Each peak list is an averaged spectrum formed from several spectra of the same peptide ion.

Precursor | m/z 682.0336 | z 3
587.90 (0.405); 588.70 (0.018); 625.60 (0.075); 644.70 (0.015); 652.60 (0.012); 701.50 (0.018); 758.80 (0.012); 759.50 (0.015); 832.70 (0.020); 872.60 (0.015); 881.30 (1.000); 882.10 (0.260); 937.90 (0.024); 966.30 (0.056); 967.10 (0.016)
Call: IGIPFDNILRWDINETK - 0.99
Molecular formula: C94H146N24O27; Protein's organism: Schizosaccharomyces pombe; Stretches of unproven order: F5-K17
Peak identities:
- y14(2+), 881.30
- y9(2+) or y14(3+), 587.90
- y15(3+), 625.60
- y16(2+), 966.30
- y15(2+), 937.90
- y13(2+), 832.70

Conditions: Sample from Schizosaccharomyces pombe. Fragmentation: CID. MS2 resolution: low (0.5 m/z tolerance).